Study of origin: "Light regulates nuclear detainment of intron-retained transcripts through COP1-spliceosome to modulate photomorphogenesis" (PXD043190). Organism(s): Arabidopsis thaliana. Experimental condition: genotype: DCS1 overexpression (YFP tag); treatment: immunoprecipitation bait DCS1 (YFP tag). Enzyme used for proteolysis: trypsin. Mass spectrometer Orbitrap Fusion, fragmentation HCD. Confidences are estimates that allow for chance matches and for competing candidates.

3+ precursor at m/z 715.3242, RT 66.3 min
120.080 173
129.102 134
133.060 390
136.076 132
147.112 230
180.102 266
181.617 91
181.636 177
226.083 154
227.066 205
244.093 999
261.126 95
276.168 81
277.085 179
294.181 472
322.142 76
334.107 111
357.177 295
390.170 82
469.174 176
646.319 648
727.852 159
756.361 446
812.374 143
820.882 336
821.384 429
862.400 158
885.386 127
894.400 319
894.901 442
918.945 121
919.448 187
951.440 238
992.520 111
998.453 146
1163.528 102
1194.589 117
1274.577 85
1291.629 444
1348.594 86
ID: DQLM[Oxidation]EGYPSDQDRDAIFK
Confidence: very high
Lower-ranked matches: none
Modified residues: oxidation on M4
Error: -0.9 ppm
Species: Arabidopsis thaliana
Neutral mass: 2142.951 Da
Peptide ends: one end was not made by the enzyme
Annotated peaks: 244.09: b2+, 646.32: y11++, 294.18: y2+, 756.36: y13++, 1291.63: y11+, 894.90: y15++ 13C, 821.38: y14++ 13C, 820.88: y14++, 894.40: y15++, 357.18: b3+, 147.11: y1+, 227.07: b2-NH3+, 277.09: int(M[Oxidation]E), 120.08: imm F, 727.85: y12++, 862.40: y15-CH4SO++, 226.08: b2-H2O+, 812.37: y14-NH3++, 129.10: y1-H2O+, 136.08: imm Y, 334.11: int(M[Oxidation]EG), 992.52: y8+, 261.13: int(LM[Oxidation]), 390.17: int(LM[Oxidation]E)